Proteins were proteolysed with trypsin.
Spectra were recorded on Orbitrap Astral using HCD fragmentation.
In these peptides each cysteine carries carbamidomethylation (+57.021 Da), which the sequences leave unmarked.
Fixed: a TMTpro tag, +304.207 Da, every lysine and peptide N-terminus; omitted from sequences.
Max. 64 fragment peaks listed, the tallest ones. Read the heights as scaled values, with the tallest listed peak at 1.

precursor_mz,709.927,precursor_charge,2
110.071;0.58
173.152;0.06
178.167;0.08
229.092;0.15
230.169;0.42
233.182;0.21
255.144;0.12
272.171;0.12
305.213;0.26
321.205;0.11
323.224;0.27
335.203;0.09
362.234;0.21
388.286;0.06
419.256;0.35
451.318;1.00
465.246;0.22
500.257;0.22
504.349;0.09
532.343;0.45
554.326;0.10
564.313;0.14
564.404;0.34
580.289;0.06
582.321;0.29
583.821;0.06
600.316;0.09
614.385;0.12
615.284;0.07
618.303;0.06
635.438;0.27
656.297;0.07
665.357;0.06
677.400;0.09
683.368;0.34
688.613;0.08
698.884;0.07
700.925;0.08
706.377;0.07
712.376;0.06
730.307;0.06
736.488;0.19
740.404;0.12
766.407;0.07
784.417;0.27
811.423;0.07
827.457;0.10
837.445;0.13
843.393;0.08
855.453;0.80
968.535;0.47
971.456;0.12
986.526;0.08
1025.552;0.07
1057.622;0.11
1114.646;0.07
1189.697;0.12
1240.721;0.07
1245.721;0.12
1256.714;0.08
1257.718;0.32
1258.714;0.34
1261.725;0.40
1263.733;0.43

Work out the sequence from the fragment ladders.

Taking the precursor at m/z 709.927 with its charge of 2+, we get a neutral mass of 1417.839 Da.

y series from the C-terminal end, starting value H2O + H+ (19.018):
y1 451.318: +432.300 = K(+304.21)
y2 564.404: +113.086 = L/I
y3 635.438: +71.034 = A
y4 736.488: +101.050 = T
y 1057.622: +321.134 = a gap that this step does not resolve
From the last y ion up to MH+: 361.22 = G with the terminal +304.21

b-ion series, N-terminus onward, starting at 1.007 (a proton):
b1 362.234: +361.227 = G with the terminal +304.21
b2 419.256: +57.022 = G
b3 582.321: +163.065 = Y
b4 683.368: +101.047 = T
b5 784.417: +101.049 = T
b6 855.453: +71.036 = A
b7 968.535: +113.082 = L/I
Step from the final b ion to the whole peptide (MH+ - H2O): 432.30 = K(+304.21)

Peptide: GGYTTALK | calculated mass: 1417.843 Da. These steps cannot tell L from I.

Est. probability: 99%
Fragment ions: y1 = 451.318; b6 = 855.453; b7 = 968.535; b2 = 419.256; y2 = 564.404; b4 = 683.368; b3 = 582.321; b5 = 784.417; y3 = 635.438; tag ion = 305.213; b1 = 362.234; y4 = 736.488; b3-H2O = 564.313; b6-H2O = 837.445; y7 = 1057.622; a3 = 554.326; a6 = 827.457; precursor-H2O²⁺ = 700.925; b5-H2O = 766.407; b4-H2O = 665.357